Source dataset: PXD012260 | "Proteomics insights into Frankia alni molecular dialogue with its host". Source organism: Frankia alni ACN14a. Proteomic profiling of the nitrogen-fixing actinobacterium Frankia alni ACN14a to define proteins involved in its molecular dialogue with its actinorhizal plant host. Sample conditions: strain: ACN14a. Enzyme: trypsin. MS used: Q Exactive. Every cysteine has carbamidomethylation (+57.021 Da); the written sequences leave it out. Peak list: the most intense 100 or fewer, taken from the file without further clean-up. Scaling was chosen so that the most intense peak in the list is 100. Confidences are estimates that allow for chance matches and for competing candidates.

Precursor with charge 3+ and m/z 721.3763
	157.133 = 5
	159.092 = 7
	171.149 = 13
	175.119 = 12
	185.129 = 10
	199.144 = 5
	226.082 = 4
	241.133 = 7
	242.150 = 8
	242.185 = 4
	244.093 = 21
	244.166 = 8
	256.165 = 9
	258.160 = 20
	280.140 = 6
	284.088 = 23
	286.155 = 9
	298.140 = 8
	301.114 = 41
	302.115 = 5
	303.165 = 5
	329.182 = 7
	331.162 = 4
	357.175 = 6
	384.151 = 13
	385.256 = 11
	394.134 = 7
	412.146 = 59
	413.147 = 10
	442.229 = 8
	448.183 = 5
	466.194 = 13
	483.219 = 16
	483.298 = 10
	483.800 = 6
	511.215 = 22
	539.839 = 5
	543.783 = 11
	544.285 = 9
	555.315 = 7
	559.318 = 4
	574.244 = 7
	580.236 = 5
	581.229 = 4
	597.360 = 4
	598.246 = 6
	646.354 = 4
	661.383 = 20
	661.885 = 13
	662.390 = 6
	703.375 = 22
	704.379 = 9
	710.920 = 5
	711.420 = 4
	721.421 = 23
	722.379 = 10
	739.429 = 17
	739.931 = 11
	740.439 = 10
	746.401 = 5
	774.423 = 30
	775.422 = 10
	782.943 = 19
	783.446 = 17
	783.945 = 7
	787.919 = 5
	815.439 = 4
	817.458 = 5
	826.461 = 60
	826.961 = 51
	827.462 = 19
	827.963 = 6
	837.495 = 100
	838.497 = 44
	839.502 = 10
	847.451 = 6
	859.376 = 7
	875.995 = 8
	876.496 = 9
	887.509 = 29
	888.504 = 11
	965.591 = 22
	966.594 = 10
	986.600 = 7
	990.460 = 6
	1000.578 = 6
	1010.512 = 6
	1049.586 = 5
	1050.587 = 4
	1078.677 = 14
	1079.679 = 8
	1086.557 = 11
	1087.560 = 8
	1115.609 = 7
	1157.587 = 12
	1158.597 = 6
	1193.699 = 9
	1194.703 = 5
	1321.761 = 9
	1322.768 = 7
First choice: (pyro)-QGDQVSSGVGADIKPGNALPLR
Certainty: 99%
Modifications: cyclisation to pyroglutamate on the N-terminus | Precursor error: -2.6 ppm | Matched intensity: 65% | Cleavages seen: 13 of 21 | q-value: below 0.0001 | Organism: Frankia alni | Neutral mass: 2161.107 Da
Annotation: 837.495 -> y8, 826.461 -> y17²⁺, 412.146 -> b4, 826.961 -> y17²⁺ isotope, 838.497 -> y8 isotope, 301.114 -> int(GDQ), 284.088 -> b3, 965.591 -> y9, 511.215 -> b5, 244.093 -> int(DQ), 661.383 -> y13²⁺, 782.943 -> y16²⁺, 827.462 -> y17²⁺ 2nd isotope, 783.446 -> y16²⁺ isotope, 739.429 -> y15²⁺, 483.219 -> a5, 1078.677 -> y10, 384.151 -> a4, 661.885 -> y13²⁺ isotope, 175.119 -> y1, 739.931 -> y15²⁺ isotope, 385.256 -> y3, 413.147 -> b4 isotope, 185.129 -> int(AL), 483.298 -> y9²⁺, 839.502 -> y8 2nd isotope, 740.439 -> y15²⁺ 2nd isotope, 966.594 -> y9 isotope, 1321.761 -> y13, 1193.699 -> y11, 876.496 -> y18²⁺ isotope, 875.995 -> y18²⁺, 1079.679 -> y10 isotope, 394.134 -> b4-H2O, 783.945 -> y16²⁺ 2nd isotope, 1322.768 -> y13 isotope, 598.246 -> b6, 483.800 -> y9²⁺ isotope, 357.175 -> int(GADI), 662.390 -> y13²⁺ 2nd isotope, 827.963 -> y17²⁺ 3rd isotope, 539.839 -> y10²⁺, 580.236 -> b6-H2O, 817.458 -> y17-H2O²⁺, 157.133 -> int(AL-CO), 710.920 -> y14²⁺, 302.115 -> int(GDQ) isotope, 1194.703 -> y11 isotope, 242.185 -> int(IK), 711.420 -> y14²⁺ isotope, 331.162 -> int(VSSG)